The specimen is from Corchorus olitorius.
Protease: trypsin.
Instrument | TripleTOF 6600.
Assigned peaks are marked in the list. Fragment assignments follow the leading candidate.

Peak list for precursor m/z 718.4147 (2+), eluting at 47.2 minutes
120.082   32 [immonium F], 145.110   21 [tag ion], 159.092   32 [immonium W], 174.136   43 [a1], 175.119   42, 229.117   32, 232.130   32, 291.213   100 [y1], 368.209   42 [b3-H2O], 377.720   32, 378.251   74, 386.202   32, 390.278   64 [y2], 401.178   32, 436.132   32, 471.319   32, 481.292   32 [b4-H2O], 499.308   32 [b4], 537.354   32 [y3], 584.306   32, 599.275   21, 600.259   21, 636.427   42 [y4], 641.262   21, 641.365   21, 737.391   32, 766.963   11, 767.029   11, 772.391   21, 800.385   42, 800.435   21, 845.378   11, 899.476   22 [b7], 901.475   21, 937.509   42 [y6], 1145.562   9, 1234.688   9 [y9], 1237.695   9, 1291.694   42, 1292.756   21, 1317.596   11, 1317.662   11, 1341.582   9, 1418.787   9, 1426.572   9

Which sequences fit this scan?
#1 [iTRAQ4plex]-GPSIWDVFVK[iTRAQ4plex] | 0.99

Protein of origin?
Glycoside hydrolase, family 1 (COLO4_20236, A0A1R3J117), residues 72 to 81 (shared; other genes: 3).

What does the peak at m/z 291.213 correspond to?
That's y1 at m/z 291.213, in other words the last residue (K), charge 1+.

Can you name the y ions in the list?
y1, y2, y3, y4, y6 and y9.

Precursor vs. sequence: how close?
The m/z calculates to 718.4130, so the error is +2.3 ppm.